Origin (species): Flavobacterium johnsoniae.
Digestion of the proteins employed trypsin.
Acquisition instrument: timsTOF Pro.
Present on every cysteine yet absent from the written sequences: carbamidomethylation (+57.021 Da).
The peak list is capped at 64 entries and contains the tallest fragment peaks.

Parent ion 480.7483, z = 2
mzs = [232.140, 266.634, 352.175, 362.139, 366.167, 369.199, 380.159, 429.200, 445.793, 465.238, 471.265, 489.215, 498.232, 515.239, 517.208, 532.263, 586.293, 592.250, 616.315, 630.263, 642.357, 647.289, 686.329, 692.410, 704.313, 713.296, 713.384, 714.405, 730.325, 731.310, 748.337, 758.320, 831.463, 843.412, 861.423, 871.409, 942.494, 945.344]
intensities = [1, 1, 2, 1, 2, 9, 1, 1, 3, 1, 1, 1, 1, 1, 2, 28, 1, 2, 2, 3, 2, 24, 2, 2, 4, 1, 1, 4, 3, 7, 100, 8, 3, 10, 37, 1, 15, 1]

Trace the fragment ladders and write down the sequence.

The precursor at m/z 480.7483, charge 2+, has a neutral mass of 959.482 Da.

y-ion series, C-terminus onward, starting at 19.018 (water plus a proton):
y2 232.140: +213.122 = a gap that fits G + R, or N + V (order open)
y3 369.199: +137.059 = H
y4 532.263: +163.064 = Y
y5 647.289: +115.026 = D
y6 748.337: +101.048 = T
y7 861.423: +113.086 = L/I
Whole peptide (MH+) minus the last y ion: 99.07 = V

The steps fix VLTDYH[gap 213.122], where a mass stands for residues that they leave open. L is written for L/I.

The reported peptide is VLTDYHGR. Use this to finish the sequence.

213.122 Da is GR, whose residues add up to 213.123.
The peptide's calculated mass is 959.482 Da.

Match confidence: 99%
Ions assigned: y2 232.140, y4 2+ 266.634, y3-NH3 352.175, y3 369.199, y4-NH3 515.239, y4 532.263, y5-NH3 630.263, y5 647.289, y6-H2O 730.325, y6-NH3 731.310, y6 748.337, y7-H2O 843.412, y7 861.423